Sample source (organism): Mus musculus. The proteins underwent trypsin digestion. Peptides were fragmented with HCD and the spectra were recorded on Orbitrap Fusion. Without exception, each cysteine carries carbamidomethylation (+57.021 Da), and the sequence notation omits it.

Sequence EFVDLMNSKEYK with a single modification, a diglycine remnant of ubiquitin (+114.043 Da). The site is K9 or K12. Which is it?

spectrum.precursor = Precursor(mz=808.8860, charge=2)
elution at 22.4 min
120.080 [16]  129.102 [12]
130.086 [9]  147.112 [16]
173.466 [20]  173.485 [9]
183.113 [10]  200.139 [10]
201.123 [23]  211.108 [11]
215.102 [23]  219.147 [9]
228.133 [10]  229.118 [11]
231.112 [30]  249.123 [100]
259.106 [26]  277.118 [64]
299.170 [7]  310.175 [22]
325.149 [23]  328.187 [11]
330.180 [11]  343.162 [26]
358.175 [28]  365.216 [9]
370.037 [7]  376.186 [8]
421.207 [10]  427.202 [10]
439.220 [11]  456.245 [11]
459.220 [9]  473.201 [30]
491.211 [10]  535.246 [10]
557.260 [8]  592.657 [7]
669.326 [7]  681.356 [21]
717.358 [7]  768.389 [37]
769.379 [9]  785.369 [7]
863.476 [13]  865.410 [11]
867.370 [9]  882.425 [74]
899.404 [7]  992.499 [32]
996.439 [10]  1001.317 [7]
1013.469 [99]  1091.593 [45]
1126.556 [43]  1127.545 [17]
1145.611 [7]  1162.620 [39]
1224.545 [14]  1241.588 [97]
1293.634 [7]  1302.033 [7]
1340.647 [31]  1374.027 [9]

The site turns out to be K9: EFVDLMNSK(gg)EYK. The site that agrees with y1 at 147.112, y2 at 310.175 and y3 at 439.220 is K9 and not K12.

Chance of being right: 99%
Interpreted peaks:
| m/z | ion |
|---|---|
| 120.080 | imm(F) |
| 129.102 | y1-H2O |
| 130.086 | y1-NH3 |
| 147.112 | y1 |
| 201.123 | int. DL-CO |
| 215.102 | int. VD |
| 229.118 | int. DL |
| 249.123 | a2 |
| 259.106 | b2-H2O |
| 277.118 | b2 |
| 310.175 | y2 |
| 328.187 | int. VDL |
| 358.175 | b3-H2O |
| 376.186 | b3 |
| 421.207 | y3-H2O |
| 439.220 | y3 |
| 459.220 | int. SK(gg)E |
| 473.201 | b4-H2O |
| 491.211 | b4 |
| 535.246 | int. K(gg)EY |
| 681.356 | y4 |
| 768.389 | y5 |
| 865.410 | y6-NH3 |
| 882.425 | y6 |
| 996.439 | y7-NH3 |
| 1013.469 | y7 |
| 1126.556 | y8 |
| 1224.545 | y9-NH3 |
| 1241.588 | y9 |
| 1340.647 | y10 |